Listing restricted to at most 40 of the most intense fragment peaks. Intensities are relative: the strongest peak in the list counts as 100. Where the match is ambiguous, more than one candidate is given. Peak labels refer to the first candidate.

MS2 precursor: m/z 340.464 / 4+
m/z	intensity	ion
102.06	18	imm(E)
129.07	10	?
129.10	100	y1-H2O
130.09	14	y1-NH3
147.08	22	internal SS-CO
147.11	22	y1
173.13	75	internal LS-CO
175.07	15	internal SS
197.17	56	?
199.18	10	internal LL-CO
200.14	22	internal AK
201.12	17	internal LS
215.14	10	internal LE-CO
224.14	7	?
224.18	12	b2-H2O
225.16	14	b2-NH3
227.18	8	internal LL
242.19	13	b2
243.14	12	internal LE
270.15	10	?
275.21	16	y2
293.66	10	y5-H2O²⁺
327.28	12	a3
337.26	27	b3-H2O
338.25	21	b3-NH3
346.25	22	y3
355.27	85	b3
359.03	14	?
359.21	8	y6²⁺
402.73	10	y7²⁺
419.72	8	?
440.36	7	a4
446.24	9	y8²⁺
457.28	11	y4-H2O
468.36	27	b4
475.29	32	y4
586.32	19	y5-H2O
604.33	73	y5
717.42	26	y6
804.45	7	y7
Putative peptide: KLLLSSLEEAKK 99%
Modified residues: none | Matched intensity: 88% | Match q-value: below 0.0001 | Protein match: Clusterin (CLU, P17697) | Neutral mass: 1357.827 Da | Residues whose order the peaks leave open: K1-L2

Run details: Sample origin: Bos taurus. Sample details: material: in vitro matured oocytes (pool of 200). Digestion enzyme: trypsin. The measurements were made on Q Exactive.